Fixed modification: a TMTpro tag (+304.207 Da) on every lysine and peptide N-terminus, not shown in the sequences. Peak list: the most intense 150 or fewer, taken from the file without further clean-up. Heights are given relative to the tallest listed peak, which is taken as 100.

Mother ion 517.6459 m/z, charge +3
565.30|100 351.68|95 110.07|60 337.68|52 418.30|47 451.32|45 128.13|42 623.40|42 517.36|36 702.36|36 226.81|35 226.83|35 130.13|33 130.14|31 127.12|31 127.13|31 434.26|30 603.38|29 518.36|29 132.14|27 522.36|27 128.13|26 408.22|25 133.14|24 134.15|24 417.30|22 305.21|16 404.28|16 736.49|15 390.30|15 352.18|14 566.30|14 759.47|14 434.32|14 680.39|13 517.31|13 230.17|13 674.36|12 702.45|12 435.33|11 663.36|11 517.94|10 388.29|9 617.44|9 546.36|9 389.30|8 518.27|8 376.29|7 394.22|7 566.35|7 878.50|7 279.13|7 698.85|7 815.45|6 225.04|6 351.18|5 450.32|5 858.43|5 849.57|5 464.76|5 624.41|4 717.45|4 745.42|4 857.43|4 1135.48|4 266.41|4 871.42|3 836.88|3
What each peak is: 451.32 = y_1 | 522.36 = y_2 | 623.40 = y_3 | 736.49 = y_4 | 849.57 = y_5 | 434.26 = b_1 | 565.30 = b_2 | 702.36 = b_3 | 351.68 = b_3²⁺ | 408.22 = b_4²⁺ | 464.76 = b_5²⁺ | 674.36 = a_3 | 110.07 = immonium H | 305.21 = whole tag | 127.12 = reporter | 127.13 = reporter | 128.13 = reporter | 128.13 = reporter | 130.13 = reporter | 130.14 = reporter | 132.14 = reporter | 133.14 = reporter | 134.15 = reporter | 352.18 = b_3²⁺ M+1 | 566.30 = b_2 M+1 | 624.41 = y_3 M+1
First choice: EMHLLTAK
Reliability: almost certain, 99%
Monoisotopic mass: 1549.9147 Da
Precursor mass error: +0.7 ppm
Intensity explained: 59%
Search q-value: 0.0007
Source protein: Ribosome-binding ATPase YchF (ychF, Q6MJR2)
Position in protein: 194-201
Taxon: Bdellovibrio bacteriovorus
Precursor neutral mass: 1549.916 Da
Order not fixed by the main ion series: none

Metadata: Proteolytic enzyme: trypsin. Data were collected on Orbitrap Fusion Lumos.